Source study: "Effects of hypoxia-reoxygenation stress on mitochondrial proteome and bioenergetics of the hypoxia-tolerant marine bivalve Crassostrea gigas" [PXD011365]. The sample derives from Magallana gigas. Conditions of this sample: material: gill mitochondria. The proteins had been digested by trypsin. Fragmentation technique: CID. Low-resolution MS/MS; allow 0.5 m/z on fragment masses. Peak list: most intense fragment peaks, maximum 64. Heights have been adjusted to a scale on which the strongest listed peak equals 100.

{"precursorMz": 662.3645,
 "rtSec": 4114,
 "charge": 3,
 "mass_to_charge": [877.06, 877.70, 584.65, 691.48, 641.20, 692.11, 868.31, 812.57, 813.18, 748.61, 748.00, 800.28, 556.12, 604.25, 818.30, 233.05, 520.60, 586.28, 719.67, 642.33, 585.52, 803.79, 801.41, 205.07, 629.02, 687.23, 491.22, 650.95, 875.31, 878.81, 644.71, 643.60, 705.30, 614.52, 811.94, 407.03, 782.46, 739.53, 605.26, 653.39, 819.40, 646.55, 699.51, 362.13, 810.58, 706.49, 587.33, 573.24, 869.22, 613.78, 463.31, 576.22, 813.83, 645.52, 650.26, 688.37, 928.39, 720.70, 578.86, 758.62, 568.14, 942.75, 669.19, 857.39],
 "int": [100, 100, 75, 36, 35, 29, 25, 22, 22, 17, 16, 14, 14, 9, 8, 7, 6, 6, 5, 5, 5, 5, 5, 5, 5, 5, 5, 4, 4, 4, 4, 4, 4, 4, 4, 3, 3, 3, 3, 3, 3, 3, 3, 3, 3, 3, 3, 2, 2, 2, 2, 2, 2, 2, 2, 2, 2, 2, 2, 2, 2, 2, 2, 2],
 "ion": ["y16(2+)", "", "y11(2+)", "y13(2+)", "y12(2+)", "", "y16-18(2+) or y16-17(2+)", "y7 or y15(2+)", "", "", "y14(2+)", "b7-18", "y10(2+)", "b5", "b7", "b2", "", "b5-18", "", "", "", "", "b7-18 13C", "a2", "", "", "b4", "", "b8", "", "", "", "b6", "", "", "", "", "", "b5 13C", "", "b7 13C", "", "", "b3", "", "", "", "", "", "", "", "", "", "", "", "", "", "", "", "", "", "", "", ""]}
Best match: TMEELTLGANLPLADLKR
Confidence in the match: confident, 99%
Molecular formula: C86H149N23O28S | Error: +2.7 ppm | Explained intensity: 58% | Backbone bonds with an ion: 7 of 17 | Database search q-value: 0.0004 | Measured neutral mass: 1984.072 Da | Residues whose order the peaks leave open: T1-M2, A9-R18